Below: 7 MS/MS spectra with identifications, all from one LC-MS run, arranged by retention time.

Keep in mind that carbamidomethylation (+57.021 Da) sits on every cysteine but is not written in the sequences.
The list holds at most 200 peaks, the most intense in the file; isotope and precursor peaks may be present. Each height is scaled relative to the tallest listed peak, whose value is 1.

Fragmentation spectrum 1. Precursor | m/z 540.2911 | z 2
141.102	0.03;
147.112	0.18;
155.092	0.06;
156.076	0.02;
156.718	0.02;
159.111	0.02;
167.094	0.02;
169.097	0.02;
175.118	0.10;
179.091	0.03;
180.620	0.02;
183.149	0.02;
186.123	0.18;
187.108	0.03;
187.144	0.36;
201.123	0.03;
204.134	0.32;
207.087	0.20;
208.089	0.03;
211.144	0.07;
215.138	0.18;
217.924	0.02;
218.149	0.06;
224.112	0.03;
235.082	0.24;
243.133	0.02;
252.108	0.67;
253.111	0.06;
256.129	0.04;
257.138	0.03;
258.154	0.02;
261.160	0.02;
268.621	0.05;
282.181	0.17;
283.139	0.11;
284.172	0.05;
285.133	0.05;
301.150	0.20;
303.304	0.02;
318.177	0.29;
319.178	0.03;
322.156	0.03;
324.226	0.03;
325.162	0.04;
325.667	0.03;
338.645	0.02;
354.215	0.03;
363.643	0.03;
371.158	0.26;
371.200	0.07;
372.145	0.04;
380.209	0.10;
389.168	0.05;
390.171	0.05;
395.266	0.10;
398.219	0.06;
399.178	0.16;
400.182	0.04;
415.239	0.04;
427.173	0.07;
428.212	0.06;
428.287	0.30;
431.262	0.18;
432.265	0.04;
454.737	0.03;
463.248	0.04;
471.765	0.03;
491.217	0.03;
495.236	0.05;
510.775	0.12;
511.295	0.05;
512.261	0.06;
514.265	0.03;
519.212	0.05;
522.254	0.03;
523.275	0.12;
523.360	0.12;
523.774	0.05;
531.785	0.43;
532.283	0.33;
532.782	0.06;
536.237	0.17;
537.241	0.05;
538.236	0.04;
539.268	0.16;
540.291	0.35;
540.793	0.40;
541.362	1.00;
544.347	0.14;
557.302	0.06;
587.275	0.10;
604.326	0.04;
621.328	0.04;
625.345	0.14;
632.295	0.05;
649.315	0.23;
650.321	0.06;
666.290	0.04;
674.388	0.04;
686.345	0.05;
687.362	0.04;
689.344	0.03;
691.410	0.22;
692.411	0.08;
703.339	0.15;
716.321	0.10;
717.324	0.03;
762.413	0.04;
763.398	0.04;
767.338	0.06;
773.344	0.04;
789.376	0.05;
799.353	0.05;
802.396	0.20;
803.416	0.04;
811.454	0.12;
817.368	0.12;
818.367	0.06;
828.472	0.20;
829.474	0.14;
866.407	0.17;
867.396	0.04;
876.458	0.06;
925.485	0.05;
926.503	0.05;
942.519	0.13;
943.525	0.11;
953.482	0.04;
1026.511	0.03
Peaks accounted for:
147.11	y1
204.13	y2
318.18	y3
431.26	y4
544.35	y5
691.41	y6
828.47	y7
942.52	y8
471.77	y8^2
252.11	b2
389.17	b3
536.24	b4
268.62	b4^2
649.32	b5
325.16	b5^2
762.41	b6
876.46	b7
186.12	y2-H2O
187.11	y2-NH3
301.15	y3-NH3
674.39	y6-NH3
811.45	y7-NH3
925.49	y8-NH3
463.25	y8-NH3^2
235.08	b2-NH3
371.16	b3-H2O
372.15	b3-NH3
519.21	b4-NH3
632.30	b5-NH3
224.11	a2
621.33	a5
531.79	p-NH3^2
540.29	p^2
257.14	internal HF-CO
261.16	internal FL
285.13	internal HF
398.22	internal HFL
399.18	internal NHF
512.26	internal NHFL
253.11	b2 M+1
319.18	y3 M+1
325.67	b5^2 M+1
400.18	internal NHF M+1
432.27	y4 M+1
532.28	p-NH3^2 M+1
532.78	p-NH3^2 M+2
537.24	b4 M+1
540.79	p^2 M+1
650.32	b5 M+1
692.41	y6 M+1
829.47	y7 M+1
943.53	y8 M+1
Peptide matches:
#1 HNHFLLNGK [firm, 99%]
Modifications: none | Calculated monoisotopic mass: 1078.5672 Da | Error: +0.4 ppm | Bond coverage: 8 of 8 | Protein match: Small ribosomal subunit protein uS4A (rpsD1, Q6MJ35) | Protein positions: 122-130 | Measured neutral mass: 1078.568 Da

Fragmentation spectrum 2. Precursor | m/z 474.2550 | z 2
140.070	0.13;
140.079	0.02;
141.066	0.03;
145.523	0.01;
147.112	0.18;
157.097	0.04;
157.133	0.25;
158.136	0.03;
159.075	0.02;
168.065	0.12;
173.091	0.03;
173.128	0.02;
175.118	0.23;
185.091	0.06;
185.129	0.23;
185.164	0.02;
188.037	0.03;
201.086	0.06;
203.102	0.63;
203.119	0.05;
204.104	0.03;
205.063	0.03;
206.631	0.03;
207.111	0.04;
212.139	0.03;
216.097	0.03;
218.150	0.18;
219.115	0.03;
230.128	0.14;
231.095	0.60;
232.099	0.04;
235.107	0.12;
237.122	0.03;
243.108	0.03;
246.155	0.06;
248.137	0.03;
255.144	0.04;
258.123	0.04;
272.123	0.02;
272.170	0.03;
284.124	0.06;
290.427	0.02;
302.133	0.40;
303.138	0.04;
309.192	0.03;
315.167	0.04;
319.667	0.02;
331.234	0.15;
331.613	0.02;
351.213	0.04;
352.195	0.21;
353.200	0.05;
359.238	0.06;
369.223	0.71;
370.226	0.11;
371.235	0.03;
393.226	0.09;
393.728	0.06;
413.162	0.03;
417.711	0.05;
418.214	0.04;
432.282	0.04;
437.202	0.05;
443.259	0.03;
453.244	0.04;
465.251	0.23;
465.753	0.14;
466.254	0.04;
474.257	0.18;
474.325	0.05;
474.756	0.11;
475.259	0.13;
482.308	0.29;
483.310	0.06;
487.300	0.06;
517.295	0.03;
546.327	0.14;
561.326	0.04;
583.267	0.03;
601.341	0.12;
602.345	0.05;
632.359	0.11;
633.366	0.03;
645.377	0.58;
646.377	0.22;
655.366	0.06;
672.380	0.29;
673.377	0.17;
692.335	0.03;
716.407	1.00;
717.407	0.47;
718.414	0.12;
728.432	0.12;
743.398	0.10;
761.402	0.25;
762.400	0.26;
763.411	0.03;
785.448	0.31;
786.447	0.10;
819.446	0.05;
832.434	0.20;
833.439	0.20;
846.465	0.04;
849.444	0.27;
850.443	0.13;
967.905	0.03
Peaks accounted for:
175.12	y1
246.16	y2
359.24	y3
487.30	y4
601.34	y5
672.38	y6
819.45	y7
258.12	b2-H2O
248.14	a2
465.25	p-H2O^2
474.26	p^2
465.75	p-H2O^2 M+1
466.25	p-H2O^2 M+2
474.76	p^2 M+1
602.35	y5 M+1
673.38	y6 M+1
Peptide matches:
#1 QFANQLAR [good, 90%]
Modifications: none | Calculated monoisotopic mass: 946.4985 Da | Error: -3.2 ppm | Bond coverage: 7 of 7 | Measured neutral mass: 946.495 Da
Probably co-isolated: TEAYIPPR (2+, m/z 473.75): b2 231.10, y2 272.17, b3 302.13, y3 369.22, y4 482.31, y6 716.41

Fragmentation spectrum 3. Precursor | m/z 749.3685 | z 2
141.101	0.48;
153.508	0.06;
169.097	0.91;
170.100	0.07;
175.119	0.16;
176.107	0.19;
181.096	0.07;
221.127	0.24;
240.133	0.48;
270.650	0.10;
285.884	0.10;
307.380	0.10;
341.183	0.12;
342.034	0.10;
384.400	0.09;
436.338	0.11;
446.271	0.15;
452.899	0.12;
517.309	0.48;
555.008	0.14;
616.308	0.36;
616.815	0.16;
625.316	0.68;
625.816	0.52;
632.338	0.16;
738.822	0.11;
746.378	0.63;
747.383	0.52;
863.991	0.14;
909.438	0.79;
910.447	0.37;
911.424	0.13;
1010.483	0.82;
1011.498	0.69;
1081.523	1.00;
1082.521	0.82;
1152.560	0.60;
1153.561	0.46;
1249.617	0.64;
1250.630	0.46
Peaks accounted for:
175.12	y1
446.27	y4
517.31	y5
632.34	y6
746.38	y7
909.44	y8
1010.48	y9
1081.52	y10
1152.56	y11
1249.62	y12
625.32	y12^2
616.31	y12-H2O^2
221.13	a2
141.10	internal PA-CO
169.10	internal PA
240.13	internal PAA
341.18	internal TPAA
170.10	internal PA M+1
616.82	y12-H2O^2 M+1
625.82	y12^2 M+1
747.38	y7 M+1
910.45	y8 M+1
1082.52	y10 M+1
1153.56	y11 M+1
1250.63	y12 M+1
Peptide matches:
#1 FTPAATYNDAGTIR [firm, 99%]
Modifications: none | Calculated monoisotopic mass: 1496.7260 Da | Error: -2.3 ppm | Bond coverage: 10 of 13 | Protein match: Protein glutaminase domain-containing protein (B9G79_05030, A0A1Z3N6B2) | Protein positions: 204-217 | Measured neutral mass: 1496.722 Da

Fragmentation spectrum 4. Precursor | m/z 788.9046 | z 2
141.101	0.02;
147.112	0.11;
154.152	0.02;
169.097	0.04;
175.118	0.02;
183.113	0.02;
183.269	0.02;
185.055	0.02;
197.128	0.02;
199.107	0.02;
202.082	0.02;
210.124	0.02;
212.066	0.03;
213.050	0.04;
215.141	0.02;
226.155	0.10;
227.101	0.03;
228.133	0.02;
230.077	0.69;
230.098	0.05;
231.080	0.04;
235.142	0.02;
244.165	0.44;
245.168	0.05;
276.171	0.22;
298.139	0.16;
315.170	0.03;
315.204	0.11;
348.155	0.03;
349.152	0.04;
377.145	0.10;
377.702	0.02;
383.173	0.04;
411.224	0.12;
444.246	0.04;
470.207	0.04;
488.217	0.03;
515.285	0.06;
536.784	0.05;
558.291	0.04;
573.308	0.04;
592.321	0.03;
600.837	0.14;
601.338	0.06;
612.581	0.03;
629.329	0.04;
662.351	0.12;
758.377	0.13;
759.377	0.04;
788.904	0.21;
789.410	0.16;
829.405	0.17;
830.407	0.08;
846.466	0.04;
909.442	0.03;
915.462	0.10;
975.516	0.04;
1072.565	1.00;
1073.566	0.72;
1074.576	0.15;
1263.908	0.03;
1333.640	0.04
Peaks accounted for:
147.11	y1
244.17	y2
315.20	y3
444.25	y4
515.29	y5
662.35	y6
846.47	y8
975.52	y9
1072.57	y10
536.78	y10^2
600.84	y11^2
230.08	b2
377.15	b3
915.46	b8
1333.64	b12
226.16	y2-H2O
592.32	y11-NH3^2
212.07	b2-H2O
213.05	b2-NH3
488.22	b4-NH3
202.08	a2
349.15	a3
788.90	p^2
141.10	internal AP-CO
169.10	internal AP
199.11	internal PE-CO
227.10	internal PE
276.17	internal FK
298.14	internal PEA
348.16	internal FAE
411.22	internal PEAI
558.29	internal PEAIF
629.33	internal PEAIFA
231.08	b2 M+1
245.17	y2 M+1
601.34	y11^2 M+1
789.41	p^2 M+1
1073.57	y10 M+1
1074.58	y10 M+2
Peptide matches:
#1 DNFKPEAIFAEAPK [firm, 99%]
Modifications: none | Calculated monoisotopic mass: 1575.7933 Da | Error: +0.8 ppm | Bond coverage: 11 of 13 | Protein match: Malonyl CoA-acyl carrier protein transacylase (B9G79_09040, A0A1Z3N8D4) | Protein positions: 182-195 | Measured neutral mass: 1575.795 Da

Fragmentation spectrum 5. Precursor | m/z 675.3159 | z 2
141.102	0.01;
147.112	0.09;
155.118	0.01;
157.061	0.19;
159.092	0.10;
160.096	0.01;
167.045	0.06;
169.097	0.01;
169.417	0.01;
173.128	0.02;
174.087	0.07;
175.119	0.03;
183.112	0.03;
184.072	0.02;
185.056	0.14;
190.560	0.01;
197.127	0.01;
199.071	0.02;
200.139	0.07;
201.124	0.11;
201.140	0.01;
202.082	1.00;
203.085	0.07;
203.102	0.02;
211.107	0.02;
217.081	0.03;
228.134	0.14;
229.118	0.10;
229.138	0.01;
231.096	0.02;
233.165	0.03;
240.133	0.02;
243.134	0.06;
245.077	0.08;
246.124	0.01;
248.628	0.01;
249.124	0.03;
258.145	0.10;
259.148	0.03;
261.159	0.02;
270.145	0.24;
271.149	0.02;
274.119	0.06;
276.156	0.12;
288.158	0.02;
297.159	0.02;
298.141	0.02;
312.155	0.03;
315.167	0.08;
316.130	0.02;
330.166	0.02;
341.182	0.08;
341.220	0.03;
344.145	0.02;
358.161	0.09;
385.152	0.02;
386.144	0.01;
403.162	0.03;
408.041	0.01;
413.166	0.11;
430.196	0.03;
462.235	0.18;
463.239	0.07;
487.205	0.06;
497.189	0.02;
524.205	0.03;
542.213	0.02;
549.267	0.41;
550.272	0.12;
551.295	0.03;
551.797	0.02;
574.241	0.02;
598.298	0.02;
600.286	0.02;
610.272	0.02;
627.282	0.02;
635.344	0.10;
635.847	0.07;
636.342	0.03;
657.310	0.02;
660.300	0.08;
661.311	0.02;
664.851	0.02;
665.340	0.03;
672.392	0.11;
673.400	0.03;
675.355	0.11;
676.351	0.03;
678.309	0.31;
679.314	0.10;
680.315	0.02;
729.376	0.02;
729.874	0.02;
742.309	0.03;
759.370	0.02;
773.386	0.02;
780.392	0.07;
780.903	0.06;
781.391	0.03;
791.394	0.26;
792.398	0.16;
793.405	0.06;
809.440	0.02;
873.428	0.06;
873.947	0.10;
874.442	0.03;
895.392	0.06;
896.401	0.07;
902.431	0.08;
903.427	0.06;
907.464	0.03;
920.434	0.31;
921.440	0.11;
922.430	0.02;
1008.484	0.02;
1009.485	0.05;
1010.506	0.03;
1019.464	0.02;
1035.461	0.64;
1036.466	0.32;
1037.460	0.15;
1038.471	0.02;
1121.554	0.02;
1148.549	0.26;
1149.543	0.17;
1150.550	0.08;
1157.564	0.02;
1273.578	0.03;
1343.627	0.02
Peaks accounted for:
147.11	y1
276.16	y2
462.24	y3
549.27	y4
678.31	y5
791.39	y6
920.43	y7
1035.46	y8
1148.55	y9
202.08	b2
315.17	b3
430.20	b4
258.15	y2-H2O
660.30	y5-H2O
773.39	y6-H2O
902.43	y7-H2O
184.07	b2-H2O
185.06	b2-NH3
297.16	b3-H2O
298.14	b3-NH3
413.17	b4-NH3
542.21	b5-NH3
174.09	a2
199.07	internal ES-H2O
201.12	internal LD-CO
217.08	internal ES
229.12	internal LD
243.13	internal EL
245.08	internal DE
246.12	internal SW-CO
274.12	internal SW
312.16	internal LES-H2O
316.13	internal WE
330.17	internal LES
358.16	internal LDE
385.15	internal ESW-H2O
403.16	internal ESW
487.21	internal DELE
159.09	imm. W
160.10	imm. W M+1
203.09	b2 M+1
259.15	y2-H2O M+1
463.24	y3 M+1
550.27	y4 M+1
679.31	y5 M+1
680.32	y5 M+2
792.40	y6 M+1
793.41	y6 M+2
903.43	y7-H2O M+1
921.44	y7 M+1
1036.47	y8 M+1
1149.54	y9 M+1
1150.55	y9 M+2
Peptide matches:
#1 SNLDELESWEK [firm, 99%]
Modifications: none | Calculated monoisotopic mass: 1348.6147 Da | Error: +1.9 ppm | Bond coverage: 9 of 10 | Measured neutral mass: 1348.617 Da
Probably co-isolated: INLLDDNQFTR (2+, m/z 674.85): y1 175.12, b2 228.13, b3 341.22, y4 551.30, y5 665.34, y7 895.39, y9 1121.55

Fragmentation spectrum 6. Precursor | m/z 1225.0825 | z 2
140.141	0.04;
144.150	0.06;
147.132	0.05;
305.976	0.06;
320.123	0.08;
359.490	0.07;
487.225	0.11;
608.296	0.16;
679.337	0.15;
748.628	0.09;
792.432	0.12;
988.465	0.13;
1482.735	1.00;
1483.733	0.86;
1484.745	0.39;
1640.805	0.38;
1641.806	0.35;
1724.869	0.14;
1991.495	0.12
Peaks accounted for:
608.30	y6
679.34	y7
1482.74	y14
1640.81	y16
320.12	b3
1483.73	y14 M+1
1484.75	y14 M+2
1641.81	y16 M+1
Peptide matches:
#1 GFDLTQM[Oxidation]SAPSEYTLIASGTSTR [good, 90%]
Modifications: oxidation on M7 | Calculated monoisotopic mass: 2448.1479 Da | Error: +1.1 ppm | Bond coverage: 5 of 22 | Protein match: Multifunctional fusion protein (rsfS, Q6MGS6) | Protein positions: 243-265 | Measured neutral mass: 2448.150 Da

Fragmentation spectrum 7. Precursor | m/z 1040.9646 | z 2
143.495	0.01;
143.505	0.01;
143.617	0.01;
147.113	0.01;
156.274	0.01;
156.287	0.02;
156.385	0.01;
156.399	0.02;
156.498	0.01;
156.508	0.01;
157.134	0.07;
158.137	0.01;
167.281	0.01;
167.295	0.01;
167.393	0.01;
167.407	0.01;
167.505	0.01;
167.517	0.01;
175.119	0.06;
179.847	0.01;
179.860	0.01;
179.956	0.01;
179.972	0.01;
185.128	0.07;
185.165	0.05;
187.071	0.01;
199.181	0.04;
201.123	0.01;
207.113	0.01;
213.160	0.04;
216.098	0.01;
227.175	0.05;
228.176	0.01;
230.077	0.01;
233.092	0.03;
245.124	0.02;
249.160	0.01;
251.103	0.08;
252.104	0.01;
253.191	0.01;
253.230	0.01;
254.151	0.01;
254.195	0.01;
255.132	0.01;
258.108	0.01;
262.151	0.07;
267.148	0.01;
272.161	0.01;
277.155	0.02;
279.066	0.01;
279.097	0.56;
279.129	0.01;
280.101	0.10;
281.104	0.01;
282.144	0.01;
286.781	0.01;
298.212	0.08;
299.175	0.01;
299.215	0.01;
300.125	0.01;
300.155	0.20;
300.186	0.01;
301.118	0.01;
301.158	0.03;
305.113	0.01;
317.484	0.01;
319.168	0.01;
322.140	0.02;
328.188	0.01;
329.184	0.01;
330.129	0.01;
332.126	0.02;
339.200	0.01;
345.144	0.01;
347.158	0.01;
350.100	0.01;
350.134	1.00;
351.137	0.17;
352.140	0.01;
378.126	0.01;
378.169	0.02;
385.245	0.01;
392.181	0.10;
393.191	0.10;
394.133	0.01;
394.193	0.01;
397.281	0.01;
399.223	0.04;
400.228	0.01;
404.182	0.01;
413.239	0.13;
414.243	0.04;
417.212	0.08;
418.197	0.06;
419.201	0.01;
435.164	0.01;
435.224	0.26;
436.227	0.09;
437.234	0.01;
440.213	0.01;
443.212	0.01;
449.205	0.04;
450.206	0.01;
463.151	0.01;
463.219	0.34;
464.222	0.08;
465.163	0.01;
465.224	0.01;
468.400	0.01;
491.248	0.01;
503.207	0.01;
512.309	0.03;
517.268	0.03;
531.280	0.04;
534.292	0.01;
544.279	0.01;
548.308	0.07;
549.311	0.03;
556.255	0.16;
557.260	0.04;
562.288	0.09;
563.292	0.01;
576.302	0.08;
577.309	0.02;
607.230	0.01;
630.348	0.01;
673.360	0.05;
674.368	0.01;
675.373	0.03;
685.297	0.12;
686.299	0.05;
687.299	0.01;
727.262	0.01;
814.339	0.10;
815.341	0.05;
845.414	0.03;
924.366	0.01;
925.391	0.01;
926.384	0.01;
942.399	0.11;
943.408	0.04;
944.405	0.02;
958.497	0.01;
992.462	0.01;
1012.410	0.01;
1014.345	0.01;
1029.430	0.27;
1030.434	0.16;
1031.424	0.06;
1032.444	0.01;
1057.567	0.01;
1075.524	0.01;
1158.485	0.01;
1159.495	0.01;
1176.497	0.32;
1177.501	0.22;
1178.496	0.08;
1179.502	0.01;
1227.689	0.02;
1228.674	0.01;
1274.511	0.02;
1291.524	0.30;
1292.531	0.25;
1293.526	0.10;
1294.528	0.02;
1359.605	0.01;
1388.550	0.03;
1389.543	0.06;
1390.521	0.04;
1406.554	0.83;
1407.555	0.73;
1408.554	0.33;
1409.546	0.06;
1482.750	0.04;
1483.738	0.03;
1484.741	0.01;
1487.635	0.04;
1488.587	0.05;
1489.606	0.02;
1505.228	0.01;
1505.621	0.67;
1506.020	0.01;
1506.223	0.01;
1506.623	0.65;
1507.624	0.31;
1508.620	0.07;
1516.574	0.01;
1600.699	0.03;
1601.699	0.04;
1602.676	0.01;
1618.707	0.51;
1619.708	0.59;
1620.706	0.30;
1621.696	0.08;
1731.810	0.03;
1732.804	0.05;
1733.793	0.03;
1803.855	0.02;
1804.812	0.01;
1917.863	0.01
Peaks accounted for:
175.12	y1
262.15	y2
393.19	y3
556.26	y4
685.30	y5
814.34	y6
942.40	y7
1029.43	y8
1176.50	y9
1291.52	y10
1406.55	y11
1505.62	y12
1618.71	y13
1917.86	y16
279.10	b2
350.13	b3
463.22	b4
576.30	b5
675.37	b6
245.12	y2-NH3
1012.41	y8-NH3
1158.49	y9-H2O
1388.55	y11-H2O
1488.59	y12-NH3
1600.70	y13-H2O
332.13	b3-H2O
251.10	a2
322.14	a3
435.22	a4
548.31	a5
1032.44	p-NH3^2
157.13	internal AI-CO
185.13	internal AI
185.17	internal LV-CO
187.07	internal DA
199.18	internal IL-CO
213.16	internal LV
216.10	internal SQ
227.18	internal IL
258.11	internal QE
298.21	internal AIL
300.16	internal DAI
328.19	internal LVD
330.13	internal VDD
378.13	internal DDF
397.28	internal AILV
413.24	internal DAIL
443.21	internal LVDD
465.16	internal DDFS
158.14	internal AI-CO M+1
228.18	internal IL M+1
252.10	a2 M+1
280.10	b2 M+1
281.10	b2 M+2
299.22	internal AIL M+1
301.16	internal DAI M+1
351.14	b3 M+1
352.14	b3 M+2
394.19	y3 M+1
414.24	internal DAIL M+1
436.23	a4 M+1
437.23	a4 M+2
464.22	b4 M+1
465.22	b4 M+2
549.31	a5 M+1
557.26	y4 M+1
577.31	b5 M+1
686.30	y5 M+1
687.30	y5 M+2
815.34	y6 M+1
943.41	y7 M+1
944.41	y7 M+2
1030.43	y8 M+1
1159.50	y9-H2O M+1
1177.50	y9 M+1
1178.50	y9 M+2
1179.50	y9 M+3
1292.53	y10 M+1
1293.53	y10 M+2
1294.53	y10 M+3
1389.54	y11-H2O M+1
1407.56	y11 M+1
1408.55	y11 M+2
1409.55	y11 M+3
1506.62	y12 M+1
1507.62	y12 M+2
1508.62	y12 M+3
1601.70	y13-H2O M+1
1619.71	y13 M+1
1620.71	y13 M+2
1621.70	y13 M+3
Peptide matches:
#1 YDAILVDDFSQEEYMSR [firm, 99%]
Modifications: none | Calculated monoisotopic mass: 2079.9095 Da | Error: +2.5 ppm | Bond coverage: 16 of 16 | Protein match: Acyl-coenzyme A dehydrogenase (B9G79_08260, A0A1Z3N7Y6) | Protein positions: 798-814 | Measured neutral mass: 2079.915 Da

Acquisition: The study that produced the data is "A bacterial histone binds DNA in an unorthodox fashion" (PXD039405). Sample conditions: organism: Bdellovibrio bacteriovorus; material: cells; extract: whole cell extract; method: Q Exactive, HCD, 120 min gradient. The peptides come from proteins digested with trypsin. Tandem mass spectra were obtained by HCD.